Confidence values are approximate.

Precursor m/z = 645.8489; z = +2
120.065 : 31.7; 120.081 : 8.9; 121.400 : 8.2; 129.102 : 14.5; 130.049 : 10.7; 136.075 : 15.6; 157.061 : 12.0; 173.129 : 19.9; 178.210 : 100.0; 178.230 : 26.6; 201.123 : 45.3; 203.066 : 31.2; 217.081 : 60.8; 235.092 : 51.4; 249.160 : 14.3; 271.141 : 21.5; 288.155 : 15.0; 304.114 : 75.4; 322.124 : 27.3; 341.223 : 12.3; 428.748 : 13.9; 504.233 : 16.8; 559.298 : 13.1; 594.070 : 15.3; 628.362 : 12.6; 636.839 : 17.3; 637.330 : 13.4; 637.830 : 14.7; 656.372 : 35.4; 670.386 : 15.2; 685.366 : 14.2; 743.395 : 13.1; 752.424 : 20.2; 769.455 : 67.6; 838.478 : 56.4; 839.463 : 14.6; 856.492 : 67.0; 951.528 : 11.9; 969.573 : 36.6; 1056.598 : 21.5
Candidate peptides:
- VK(gg)NSLLSLSDT, 99%
Mods: a diglycine remnant of ubiquitin on K2
Precursor error: +0.4 ppm
Explained intensity: 69%
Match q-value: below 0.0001
Protein: Eukaryotic translation initiation factor 3 subunit M (EIF3M, Q7L2H7)
Observed mass: 1289.683 Da
Residues the ladder does not order: V1-L5
Peak annotations: 304.114 = y3-H2O, 769.455 = b6, 856.492 = b7, 217.081 = y2-H2O, 838.478 = b7-H2O, 235.092 = y2, 201.123 = SL internal, 969.573 = b8, 656.372 = b5, 120.065 = y1, 203.066 = SD internal, 322.124 = y3, 1056.598 = b9, 752.424 = b6-NH3, 173.129 = SL-CO internal, 636.839 = precursor-H2O 2+, 504.233 = y5-H2O, 288.155 = SLS internal, 637.830 = precursor-NH3 2+ isotope, 839.463 = b7-NH3, 428.748 = b7 2+, 637.330 = precursor-NH3 2+

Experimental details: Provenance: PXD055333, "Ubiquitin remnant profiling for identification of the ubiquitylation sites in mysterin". Organism: Homo sapiens. Sample conditions: strain: HEK293T; material: cells; genotype: mysterin wild type overexpression; extract: K-ε-GG ubiquitin remnant peptide enrichment. Cleaved with trypsin. The measurements used Orbitrap Fusion Lumos as the mass spectrometer and HCD for fragmentation.